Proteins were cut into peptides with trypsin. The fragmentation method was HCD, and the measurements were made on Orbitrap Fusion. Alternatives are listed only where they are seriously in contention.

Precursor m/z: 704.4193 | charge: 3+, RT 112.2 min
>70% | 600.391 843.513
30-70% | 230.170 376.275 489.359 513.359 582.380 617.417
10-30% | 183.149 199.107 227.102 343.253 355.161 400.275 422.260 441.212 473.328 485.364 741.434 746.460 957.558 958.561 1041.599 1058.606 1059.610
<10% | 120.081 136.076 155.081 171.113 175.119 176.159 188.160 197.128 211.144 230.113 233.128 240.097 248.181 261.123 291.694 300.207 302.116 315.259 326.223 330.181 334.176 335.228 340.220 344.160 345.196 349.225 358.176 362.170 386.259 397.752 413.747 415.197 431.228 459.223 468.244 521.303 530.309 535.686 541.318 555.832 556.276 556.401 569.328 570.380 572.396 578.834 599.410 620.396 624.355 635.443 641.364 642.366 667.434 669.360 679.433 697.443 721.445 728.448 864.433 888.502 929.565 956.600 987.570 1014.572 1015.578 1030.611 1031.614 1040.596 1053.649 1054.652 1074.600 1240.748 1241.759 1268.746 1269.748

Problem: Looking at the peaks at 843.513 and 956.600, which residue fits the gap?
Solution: Measured gap 113.087 versus residue mass 113.084: a match to leucine or isoleucine (L/I).

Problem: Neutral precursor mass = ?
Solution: 2110.236 Da [(m/z − 1.00728) × 3].

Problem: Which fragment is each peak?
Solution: {"376.275": "y1", "489.359": "y2", "617.417": "y3", "746.460": "y4", "843.513": "y5", "422.260": "y5²⁺", "956.600": "y6", "1053.649": "y7", "343.253": "b1", "400.275": "b2", "513.359": "b3", "600.391": "b4", "697.443": "b5", "957.558": "b7", "1058.606": "b8", "1268.746": "b10", "599.410": "y3-H2O", "728.448": "y4-H2O", "413.747": "y5-NH3²⁺", "582.380": "b4-H2O", "679.433": "b5-H2O", "1040.596": "b8-H2O", "315.259": "a1", "485.364": "a3", "572.396": "a4", "929.565": "a7", "1030.611": "a8", "1240.748": "a10", "171.113": "int(GL)", "183.149": "int(PI-CO)", "199.107": "int(TP)", "211.144": "int(PI)", "227.102": "int(PE)", "233.128": "int(PY-CO)", "261.123": "int(PY)", "344.160": "int(PYT-H2O)", "355.161": "int(PEQ)", "358.176": "int(PPY)", "362.170": "int(PYT)", "459.223": "int(PPYT)", "468.244": "int(IPEQ)", "556.276": "int(PPYTP)", "669.360": "int(PPYTPI)", "136.076": "imm Y", "230.170": "tag ion", "958.561": "b7 M+1", "1031.614": "a8 M+1", "1054.652": "y7 M+1", "1059.610": "b8 M+1", "1241.759": "a10 M+1", "1269.748": "b10 M+1"}

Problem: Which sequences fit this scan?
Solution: (tmt)-LGLSPPYTPIPEQLK(tmt) 0.99

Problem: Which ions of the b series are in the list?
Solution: b1, b2, b3, b4, b5, b7, b8 and b10.

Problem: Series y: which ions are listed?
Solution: y1, y2, y3, y4, y5, y6 and y7.

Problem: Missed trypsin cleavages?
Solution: Count: 0.